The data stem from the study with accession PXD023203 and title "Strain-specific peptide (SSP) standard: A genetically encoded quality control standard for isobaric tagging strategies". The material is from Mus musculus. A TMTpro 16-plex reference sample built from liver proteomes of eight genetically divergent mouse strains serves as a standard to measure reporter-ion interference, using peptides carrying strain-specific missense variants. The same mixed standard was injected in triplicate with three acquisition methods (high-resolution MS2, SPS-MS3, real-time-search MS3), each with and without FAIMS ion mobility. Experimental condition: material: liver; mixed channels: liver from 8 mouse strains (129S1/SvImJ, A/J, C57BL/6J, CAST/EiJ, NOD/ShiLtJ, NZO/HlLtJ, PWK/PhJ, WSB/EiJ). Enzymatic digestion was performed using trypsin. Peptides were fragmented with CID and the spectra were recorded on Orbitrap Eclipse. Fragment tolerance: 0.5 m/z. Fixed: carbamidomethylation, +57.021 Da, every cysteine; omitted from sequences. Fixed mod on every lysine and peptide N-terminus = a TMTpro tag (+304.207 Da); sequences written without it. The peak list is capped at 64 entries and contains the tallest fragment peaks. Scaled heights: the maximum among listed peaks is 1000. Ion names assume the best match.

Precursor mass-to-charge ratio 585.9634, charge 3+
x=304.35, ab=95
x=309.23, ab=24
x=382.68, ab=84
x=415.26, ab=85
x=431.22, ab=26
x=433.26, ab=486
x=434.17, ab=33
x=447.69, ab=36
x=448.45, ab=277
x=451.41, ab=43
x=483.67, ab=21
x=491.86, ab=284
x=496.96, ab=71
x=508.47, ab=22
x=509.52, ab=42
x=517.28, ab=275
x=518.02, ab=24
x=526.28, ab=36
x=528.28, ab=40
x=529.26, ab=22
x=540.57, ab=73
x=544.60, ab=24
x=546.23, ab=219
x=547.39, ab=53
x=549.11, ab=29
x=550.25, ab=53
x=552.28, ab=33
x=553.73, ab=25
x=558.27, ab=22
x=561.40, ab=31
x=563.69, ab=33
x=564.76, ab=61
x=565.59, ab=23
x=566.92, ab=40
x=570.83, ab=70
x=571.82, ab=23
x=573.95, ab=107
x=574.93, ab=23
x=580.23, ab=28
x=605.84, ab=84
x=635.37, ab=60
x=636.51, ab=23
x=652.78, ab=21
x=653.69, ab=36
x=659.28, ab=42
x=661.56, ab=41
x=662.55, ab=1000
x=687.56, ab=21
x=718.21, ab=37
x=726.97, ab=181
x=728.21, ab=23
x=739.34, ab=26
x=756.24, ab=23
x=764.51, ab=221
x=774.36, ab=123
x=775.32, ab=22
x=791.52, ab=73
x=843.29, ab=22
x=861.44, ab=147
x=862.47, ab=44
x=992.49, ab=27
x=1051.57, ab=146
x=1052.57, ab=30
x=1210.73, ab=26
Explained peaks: 304.35 [y2 +ER] | 433.26 [y3 +E] | 546.23 [y4 +L] | 659.28 [y5 +I] | 774.36 [y6 +S(+27.99)] | 861.44 [y7 +S] | 431.22 [y7^2] | 992.49 [y8 +M] | 496.96 [y8^2] | 561.40 [y9^2 +E] | 635.37 [b4] | 764.51 [b5 +E] | 382.68 [b5^2] | 448.45 [b6^2 +M] | 491.86 [b7^2 +S] | 1210.73 [b9 +S(+27.99)I] | 605.84 [b9^2] | 662.55 [b10^2 +L] | 726.97 [b11^2 +E] | 791.52 [b12^2 +E] | 415.26 [y3-H2O] | 528.28 [y4-H2O] | 434.17 [y3+i] | 547.39 [y4+i] | 636.51 [b4+i] | 775.32 [y6+i] | 862.47 [y7+i]
Putative peptide: TGTAEMSS(+27.99)ILEER 90%
Elemental formula: C66[13C]7H123N17[15N]2O28S
Monoisotopic mass: 1754.8681 Da
Intensity explained: 70%
Cleavages seen: 9 of 12
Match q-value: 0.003
Protein match: ATP synthase F(1) complex subunit alpha, mitochondrial (Atp5f1a, Q03265)
Precursor neutral mass: 1754.868 Da
Stretches of unproven order: T1-A4